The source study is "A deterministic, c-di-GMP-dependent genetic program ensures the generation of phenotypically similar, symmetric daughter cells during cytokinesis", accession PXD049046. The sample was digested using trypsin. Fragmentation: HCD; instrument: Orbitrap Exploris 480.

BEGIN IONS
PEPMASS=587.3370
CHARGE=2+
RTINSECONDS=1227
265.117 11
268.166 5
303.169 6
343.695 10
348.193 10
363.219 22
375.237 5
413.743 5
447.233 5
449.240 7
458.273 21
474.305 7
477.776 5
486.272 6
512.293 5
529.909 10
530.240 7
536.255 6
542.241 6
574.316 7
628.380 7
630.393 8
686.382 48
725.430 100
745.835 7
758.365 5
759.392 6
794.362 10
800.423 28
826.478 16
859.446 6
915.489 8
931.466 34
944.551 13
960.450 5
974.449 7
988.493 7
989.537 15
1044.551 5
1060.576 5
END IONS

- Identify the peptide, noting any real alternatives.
  LAYTPGIPVSR 0.99

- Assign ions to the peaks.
  458.27 [y4]; 628.38 [y6]; 725.43 [y7]; 363.22 [y7^2+]; 826.48 [y8]; 413.74 [y8^2+]; 989.54 [y9]; 1060.58 [y10]; 348.19 [b3]; 449.24 [b4]; 486.27 [y9-H2O^2+]; 265.12 [internal YT]; 268.17 [internal PGI]